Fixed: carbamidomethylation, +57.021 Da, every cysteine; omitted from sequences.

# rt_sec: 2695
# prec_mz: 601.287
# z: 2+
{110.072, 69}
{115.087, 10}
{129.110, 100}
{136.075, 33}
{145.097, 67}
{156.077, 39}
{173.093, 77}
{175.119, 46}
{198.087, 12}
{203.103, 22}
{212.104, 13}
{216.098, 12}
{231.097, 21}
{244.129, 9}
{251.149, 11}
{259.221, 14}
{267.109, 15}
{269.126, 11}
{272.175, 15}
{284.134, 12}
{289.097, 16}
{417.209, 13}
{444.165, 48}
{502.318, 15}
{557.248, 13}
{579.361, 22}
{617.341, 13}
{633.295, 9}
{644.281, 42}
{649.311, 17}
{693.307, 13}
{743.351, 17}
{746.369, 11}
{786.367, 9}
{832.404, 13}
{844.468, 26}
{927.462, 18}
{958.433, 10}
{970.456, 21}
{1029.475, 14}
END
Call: TAAGSAVSICQH
Posterior probability: 0.99
Molecular formula: C48H80N16O18S | Calculated monoisotopic mass: 1200.5557 Da | Bonds covered: 8 of 11 | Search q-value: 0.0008 | From protein: Huntingtin (HTT, P42858) | Position in protein: 269-280 | Precursor neutral mass: 1200.559 Da | Peptide ends: one end was not made by the enzyme | Residues the ladder does not order: T1-A2, G4-A6
Interpreted peaks: y1 (156.08), y2 (284.13), y3 (444.17), y4 (557.25), y5 (644.28), y6 (743.35), y9 (958.43), y10 (1029.48), b2 (173.09), b3 (244.13), y2-17 (267.11), a2 (145.10), internal AGS-18 (198.09), internal AGS (216.10), internal CQ (289.10), Imm-H (110.07)

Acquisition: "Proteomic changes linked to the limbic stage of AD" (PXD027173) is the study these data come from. The sample originates from Homo sapiens. Sample conditions: material: brain tissue, entorhinal cortex; clinical group: Alzheimer's disease (Braak stage III-IV); extract: NAS-d3 chemical acetylation, unenriched peptides (global proteome and acetylome). The peptides come from proteins digested with trypsin. Setup: Q Exactive HF, HCD.